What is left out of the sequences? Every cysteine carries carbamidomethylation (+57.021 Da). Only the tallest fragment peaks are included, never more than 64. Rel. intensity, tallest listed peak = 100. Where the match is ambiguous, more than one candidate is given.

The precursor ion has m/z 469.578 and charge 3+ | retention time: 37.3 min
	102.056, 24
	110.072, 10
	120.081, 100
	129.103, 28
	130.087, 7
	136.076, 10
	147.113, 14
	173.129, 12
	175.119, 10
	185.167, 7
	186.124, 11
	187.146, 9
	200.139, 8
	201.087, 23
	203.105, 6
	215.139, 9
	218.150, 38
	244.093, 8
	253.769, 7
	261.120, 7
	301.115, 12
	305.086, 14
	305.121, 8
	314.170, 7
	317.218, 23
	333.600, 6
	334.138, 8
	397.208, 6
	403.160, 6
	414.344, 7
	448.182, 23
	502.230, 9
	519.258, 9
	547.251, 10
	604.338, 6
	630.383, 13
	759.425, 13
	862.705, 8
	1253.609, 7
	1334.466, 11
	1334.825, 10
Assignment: FGENVTEAELVAK
Confidence: very high, 99%
Calculated monoisotopic mass: 1405.7089 Da
Matched intensity: 65%
Protein: C-1-tetrahydrofolate synthase, cytoplasmic (SMACR_06300, A0A8S9A023)
Residues: 279-291
Order not fixed by the main ion series: F1-E3, A8-L10
Assignments: 120.081 F immonium; 218.150 y(2)+; 129.103 y(1)-H2O+; 102.056 E immonium; 317.218 y(3)+; 448.182 b(4)+; 201.087 internal EA; 147.113 y(1)+; 630.383 y(6)+; 759.425 y(7)+; 301.115 internal GEN; 547.251 b(5)+; 519.258 a(5)+; 334.138 b(3)+; 244.093 internal EN; 200.139 y(2)-H2O+; 314.170 internal AEL; 130.087 y(1)-NH3+

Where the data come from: Species sampled: Sordaria macrospora. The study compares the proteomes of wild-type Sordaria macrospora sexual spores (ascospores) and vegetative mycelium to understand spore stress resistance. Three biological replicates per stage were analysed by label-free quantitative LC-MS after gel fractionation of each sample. Conditions of this sample: genotype: wild type; medium: SWG medium. Peptides were produced with trypsin as the protease. The instrument was Q Exactive HF, and the fragmentation method was HCD.